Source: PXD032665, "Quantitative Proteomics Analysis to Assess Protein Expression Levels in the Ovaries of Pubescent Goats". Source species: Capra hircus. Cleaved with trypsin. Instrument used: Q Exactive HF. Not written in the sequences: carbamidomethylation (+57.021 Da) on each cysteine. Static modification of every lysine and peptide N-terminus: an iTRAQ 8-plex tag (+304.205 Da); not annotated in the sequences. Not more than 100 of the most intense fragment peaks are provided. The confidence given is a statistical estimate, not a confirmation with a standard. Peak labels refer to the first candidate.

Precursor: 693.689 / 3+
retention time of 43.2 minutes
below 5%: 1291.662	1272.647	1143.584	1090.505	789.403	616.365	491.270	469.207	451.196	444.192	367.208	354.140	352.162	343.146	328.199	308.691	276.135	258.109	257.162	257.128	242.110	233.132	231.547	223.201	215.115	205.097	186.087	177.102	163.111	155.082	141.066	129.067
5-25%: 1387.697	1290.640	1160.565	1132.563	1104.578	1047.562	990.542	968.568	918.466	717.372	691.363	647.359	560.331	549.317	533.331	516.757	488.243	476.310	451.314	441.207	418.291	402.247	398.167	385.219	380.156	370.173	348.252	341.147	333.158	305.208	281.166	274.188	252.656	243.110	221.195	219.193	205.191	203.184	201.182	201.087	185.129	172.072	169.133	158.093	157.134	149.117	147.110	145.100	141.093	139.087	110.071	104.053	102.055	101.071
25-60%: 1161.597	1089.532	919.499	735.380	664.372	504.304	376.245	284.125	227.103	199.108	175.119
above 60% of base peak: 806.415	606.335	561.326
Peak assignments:
- 101.071: imm Q
- 102.055: imm E
- 104.053: imm M
- 129.067: int. GA
- 157.134: int. AL-CO
- 158.093: y1-NH3
- 172.072: int. GGG
- 175.119: y1
- 177.102: int. GF-CO
- 185.129: int. AL
- 186.087: int. QG
- 199.108: int. PE-CO
- 201.087: int. AE
- 205.097: int. GF
- 227.103: int. PE
- 243.110: int. GGGA
- 257.162: y2-NH3
- 258.109: int. AEG
- 274.188: y2
- 276.135: int. FQ
- 284.125: int. PEG
- 333.158: int. GFQ
- 341.147: int. PEGG
- 348.252: a1
- 376.245: b1
- 385.219: y3-NH3
- 398.167: int. PEGGG
- 402.247: y3
- 469.207: int. PEGGGA
- 476.310: a2
- 504.304: b2
- 533.331: a3
- 549.317: y4
- 561.326: b3
- 606.335: y5
- 717.372: y6-H2O
- 735.380: y6
- 806.415: y7
- 918.466: b6
- 919.499: y8
- 990.542: y9
- 1047.562: y10
- 1089.532: b9
- 1104.578: y11
- 1143.584: y12-H2O
- 1160.565: b10
- 1161.597: y12
- 1272.647: y13-H2O
- 1290.640: y13
- 1387.697: y14
Top candidate: AQGMPEGGGALAEGFQVR 0.99
PTMs: only the fixed ones
Monoisotopic mass: 2078.0522 Da
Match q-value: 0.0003